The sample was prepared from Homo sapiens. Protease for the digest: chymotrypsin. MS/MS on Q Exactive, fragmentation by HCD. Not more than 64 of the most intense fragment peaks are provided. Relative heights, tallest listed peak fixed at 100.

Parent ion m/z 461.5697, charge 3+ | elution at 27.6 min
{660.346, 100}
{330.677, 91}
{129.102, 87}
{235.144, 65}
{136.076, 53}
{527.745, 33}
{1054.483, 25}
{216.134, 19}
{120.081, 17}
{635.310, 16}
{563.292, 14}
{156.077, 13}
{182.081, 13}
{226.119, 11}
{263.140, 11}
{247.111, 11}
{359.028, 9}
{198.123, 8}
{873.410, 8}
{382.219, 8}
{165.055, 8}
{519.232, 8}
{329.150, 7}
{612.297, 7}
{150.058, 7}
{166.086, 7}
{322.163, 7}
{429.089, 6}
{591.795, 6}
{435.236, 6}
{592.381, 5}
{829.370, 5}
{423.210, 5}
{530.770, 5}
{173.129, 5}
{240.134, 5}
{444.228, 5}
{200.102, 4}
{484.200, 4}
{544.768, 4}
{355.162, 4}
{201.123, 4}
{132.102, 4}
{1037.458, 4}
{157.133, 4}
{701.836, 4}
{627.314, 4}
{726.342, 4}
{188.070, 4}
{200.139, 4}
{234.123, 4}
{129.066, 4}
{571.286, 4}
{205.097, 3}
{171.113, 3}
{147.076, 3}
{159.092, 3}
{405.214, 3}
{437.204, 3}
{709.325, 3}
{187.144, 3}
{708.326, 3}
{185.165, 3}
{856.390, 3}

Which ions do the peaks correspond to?
182.081 y1
329.150 y2
571.286 y4
829.370 y6
1054.483 y8
527.745 y8(2+)
591.795 y9(2+)
635.310 y10(2+)
201.123 b2
1037.458 y8-NH3
519.232 y8-NH3(2+)
173.129 a2
355.162 int PQE
484.200 int PQEE
612.297 int PQEEK
726.342 int PQEEKN
120.081 Imm-F
136.076 Imm-Y

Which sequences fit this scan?
#1 ISKPQEEKNFY (0.99)

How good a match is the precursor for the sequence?
The theoretical value, m/z 461.5699, yields a relative error of -0.4 ppm.

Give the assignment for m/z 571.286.
Peak at m/z 571.286, assigned y4: the last 4 residues (KNFY), charge 1+.

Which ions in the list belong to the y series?
y1, y2, y4, y6, y8, y9 and y10.

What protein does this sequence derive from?
Double-stranded RNA-specific adenosine deaminase (ADAR, P55265), residues 1212 to 1222.